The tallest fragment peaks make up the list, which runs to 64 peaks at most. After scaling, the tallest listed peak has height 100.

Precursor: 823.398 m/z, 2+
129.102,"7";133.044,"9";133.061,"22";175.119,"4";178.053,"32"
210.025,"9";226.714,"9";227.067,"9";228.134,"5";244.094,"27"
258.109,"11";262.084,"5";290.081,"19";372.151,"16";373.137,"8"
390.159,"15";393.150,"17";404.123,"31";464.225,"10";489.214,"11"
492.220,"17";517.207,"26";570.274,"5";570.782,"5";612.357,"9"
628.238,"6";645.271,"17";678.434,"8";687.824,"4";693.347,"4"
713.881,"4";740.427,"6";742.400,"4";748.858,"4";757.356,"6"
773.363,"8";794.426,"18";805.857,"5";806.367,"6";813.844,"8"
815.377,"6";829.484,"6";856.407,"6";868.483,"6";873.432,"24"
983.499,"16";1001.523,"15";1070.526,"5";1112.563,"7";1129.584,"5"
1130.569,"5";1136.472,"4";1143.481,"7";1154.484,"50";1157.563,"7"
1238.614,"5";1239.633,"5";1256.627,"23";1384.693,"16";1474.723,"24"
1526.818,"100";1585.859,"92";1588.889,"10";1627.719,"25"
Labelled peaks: y1 +N at 133.061 | y3 +QE at 390.159 | y8 at 873.432 | y9 +K at 1001.523 | y10 +Q at 1129.584 | b2 +C(cam)E at 290.081 | b3 +N at 404.123 | b4 +I at 517.207 | b5 +Q at 645.271 | b6 +K at 773.363 | b8 +PL at 983.499 | b9 +S at 1070.526 | b10 +S at 1157.563 | b11 +V at 1256.627 | b12 +Q at 1384.693 | y2-H2O at 244.094 | y3-H2O at 372.151 | y3-NH3 at 373.137 | y8-NH3 at 856.407 | y10-NH3 at 1112.563 | b5-NH3 at 628.238 | b10-H2O^2+ at 570.274 | b11-H2O at 1238.614 | b13-NH3^2+ at 748.858 | a1 at 133.044 | a2 at 262.084 | a4 at 489.214
Proposed sequence: C(cam)ENIQKPLSSVQEN - confident, 99%
PTMs: carbamidomethylation on C1; Monoisotopic mass: 1644.7777 Da; Intensity explained: 39%; From protein: Kinesin-like protein KIF11 (KIF11, P52732); Residues: 740-753; Peptide ends: one end was not made by the enzyme; Order not shown by the fragments: C1-E2, P7-L8

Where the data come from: Sample origin: Homo sapiens. Sample details: material: cell lysate immunoprecipitate; genotype: USP20-Flag overexpression; treatment: control IgG pull-down. The sample was digested using trypsin. Source instrument: Orbitrap Exploris 480. Charge deconvolution was applied to those fragments whose charge was readable.